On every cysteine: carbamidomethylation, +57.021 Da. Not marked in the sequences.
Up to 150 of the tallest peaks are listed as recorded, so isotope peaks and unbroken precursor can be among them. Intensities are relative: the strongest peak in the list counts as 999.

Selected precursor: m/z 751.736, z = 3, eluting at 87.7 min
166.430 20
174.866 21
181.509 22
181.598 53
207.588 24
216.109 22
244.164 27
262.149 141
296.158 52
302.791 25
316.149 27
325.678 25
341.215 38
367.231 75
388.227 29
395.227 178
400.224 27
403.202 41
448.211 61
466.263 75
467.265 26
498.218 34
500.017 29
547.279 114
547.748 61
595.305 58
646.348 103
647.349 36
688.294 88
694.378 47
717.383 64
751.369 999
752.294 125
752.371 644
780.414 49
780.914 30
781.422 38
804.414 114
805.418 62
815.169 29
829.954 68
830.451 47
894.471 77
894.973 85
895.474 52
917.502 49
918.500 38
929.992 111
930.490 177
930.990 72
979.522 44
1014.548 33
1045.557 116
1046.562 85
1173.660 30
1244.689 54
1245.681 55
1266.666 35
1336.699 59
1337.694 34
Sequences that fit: {"[Gln->pyro-Glu]-QAIVAEVSEVAKGALSAVVADSR": 0.99}
Chemical formula: C97H165N27O34
Theoretical neutral mass: 2252.2012 Da
Matched intensity: 51%
Backbone bonds with an ion: 15 of 22
Neutral mass: 2252.186 Da
Fragment matches:
395.227	b4
930.490	y19(2+) M+1
262.149	y2
1045.557	y11
547.279	y5
804.414	y8
929.992	y19(2+)
646.348	y6
894.973	y18(2+) M+1
1046.562	y11 M+1
894.471	y18(2+)
466.263	b5
367.231	a4
930.990	y19(2+) M+2
829.954	y17(2+)
717.383	y7
805.418	y8 M+1
448.211	y4
1336.699	b14
595.305	b6
1244.689	y13
296.158	b3
895.474	y18(2+) M+2
780.414	y16(2+)
917.502	y9
694.378	b7
830.451	y17(2+) M+1
979.522	y20(2+)
781.422	y16(2+) M+2
341.215	int AVVA
918.500	y9 M+1
647.349	y6 M+1
1337.694	b14 M+1
780.914	y16(2+) M+1
1173.660	y12
316.149	int EVS
467.265	b5 M+1

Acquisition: Proteolysis was carried out with trypsin. The peptide ions were fragmented by HCD; the mass spectrometer was Orbitrap Fusion Lumos.